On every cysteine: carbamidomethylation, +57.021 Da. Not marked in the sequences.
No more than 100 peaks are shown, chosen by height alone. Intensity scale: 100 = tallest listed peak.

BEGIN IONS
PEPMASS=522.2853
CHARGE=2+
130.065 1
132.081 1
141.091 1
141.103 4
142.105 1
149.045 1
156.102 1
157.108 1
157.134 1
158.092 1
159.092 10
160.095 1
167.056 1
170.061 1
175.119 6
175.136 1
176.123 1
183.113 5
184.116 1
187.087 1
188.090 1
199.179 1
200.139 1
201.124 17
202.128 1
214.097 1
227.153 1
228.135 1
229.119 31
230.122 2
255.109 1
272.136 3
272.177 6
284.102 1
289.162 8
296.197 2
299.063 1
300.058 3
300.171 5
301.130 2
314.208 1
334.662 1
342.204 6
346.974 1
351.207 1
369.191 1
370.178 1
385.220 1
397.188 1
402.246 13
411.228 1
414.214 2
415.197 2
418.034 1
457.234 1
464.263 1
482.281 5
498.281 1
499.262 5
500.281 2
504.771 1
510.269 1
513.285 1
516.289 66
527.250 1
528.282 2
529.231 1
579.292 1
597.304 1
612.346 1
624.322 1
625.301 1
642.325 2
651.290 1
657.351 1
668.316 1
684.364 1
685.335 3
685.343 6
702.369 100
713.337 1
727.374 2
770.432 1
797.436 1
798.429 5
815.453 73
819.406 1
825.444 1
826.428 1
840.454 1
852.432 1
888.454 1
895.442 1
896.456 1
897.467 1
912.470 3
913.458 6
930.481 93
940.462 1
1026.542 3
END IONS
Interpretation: IDLWNLNR
ID confidence: confident
Modifications: none
Formula: C47H74N14O13
Backbone bonds with an ion: 7 of 7
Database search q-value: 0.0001
Peak annotations:
y5: 702.369
y7: 930.481
y6: 815.453
y4: 516.289
b2: 229.119
a2: 201.124
y3: 402.246
imm. W: 159.092
y2: 289.162
b3: 342.204
y5-NH3: 685.343
y7-NH3: 913.458
y1: 175.119
int. LW-CO: 272.177
y4-NH3: 499.262
int. LW: 300.171
y6-NH3: 798.429
y2-NH3: 272.136
y7-H2O: 912.470
b4: 528.282
int. LWN: 414.214
b2 M+1: 230.122
b5: 642.325
int. WN: 301.130
int. DLW: 415.197
y3-NH3: 385.220
b5-NH3: 625.301
int. NL: 228.135
a2 M+1: 202.128
y7-NH3++: 457.234
int. NL-CO: 200.139
a3: 314.208
y1-NH3: 158.092
imm. W M+1: 160.095
y4-H2O: 498.281
b4-H2O: 510.269
p-H2O++: 513.285
y1-H2O: 157.108
y1 M+1: 176.123
b7-NH3: 852.432

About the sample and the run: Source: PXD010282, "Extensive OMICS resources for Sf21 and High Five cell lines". The study covers Spodoptera frugiperda and Trichoplusia ni. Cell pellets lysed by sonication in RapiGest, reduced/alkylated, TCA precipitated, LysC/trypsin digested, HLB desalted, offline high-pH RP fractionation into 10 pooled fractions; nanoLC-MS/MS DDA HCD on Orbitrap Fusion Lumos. The sample: strain: High Five; material: cells; extract: tryptic peptides, high pH reversed-phase prefractionated; method: MaxQuant Andromeda peak list, HCD FTMS. The proteins underwent trypsin digestion. The software merged each recognised isotope cluster into one peak at charge 1.